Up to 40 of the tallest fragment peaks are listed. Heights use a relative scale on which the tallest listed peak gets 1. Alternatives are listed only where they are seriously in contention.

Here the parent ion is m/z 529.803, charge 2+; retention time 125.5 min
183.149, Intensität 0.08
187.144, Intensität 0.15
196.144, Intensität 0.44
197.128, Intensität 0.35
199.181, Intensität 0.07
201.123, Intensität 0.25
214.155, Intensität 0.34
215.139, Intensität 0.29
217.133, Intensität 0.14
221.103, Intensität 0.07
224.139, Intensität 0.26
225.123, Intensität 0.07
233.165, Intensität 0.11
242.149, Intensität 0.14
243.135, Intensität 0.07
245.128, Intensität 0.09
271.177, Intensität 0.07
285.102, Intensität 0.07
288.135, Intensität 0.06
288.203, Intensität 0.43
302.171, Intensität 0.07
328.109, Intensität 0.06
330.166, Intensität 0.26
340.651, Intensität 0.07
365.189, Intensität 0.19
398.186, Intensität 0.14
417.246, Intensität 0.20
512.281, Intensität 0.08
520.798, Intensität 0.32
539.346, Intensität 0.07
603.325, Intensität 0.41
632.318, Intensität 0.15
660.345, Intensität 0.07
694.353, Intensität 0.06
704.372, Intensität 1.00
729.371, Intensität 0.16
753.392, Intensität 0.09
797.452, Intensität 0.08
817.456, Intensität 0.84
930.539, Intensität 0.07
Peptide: QLITWEIR (prob. 99%)
Modifications: none | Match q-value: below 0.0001
Assigned peaks: 187.14 internal IT-CO | 197.13 internal IT-H2O | 214.16 a2+ | 215.14 internal IT | 224.14 b2-H2O+ | 225.12 b2-NH3+ | 242.15 b2+ | 243.14 internal EI | 271.18 y2-NH3+ | 288.14 internal TW | 288.20 y2+ | 417.25 y3+ | 520.80 prec-H2O++ | 603.33 y4+ | 704.37 y5+ | 753.39 b6-H2O+ | 817.46 y6+ | 930.54 y7+

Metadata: Organism: Chlorobaculum tepidum TLS. The sample: material: whole cell lysate; time: 40 hours post incubation. The digesting enzyme was trypsin. For these spectra the fragmentation method was HCD.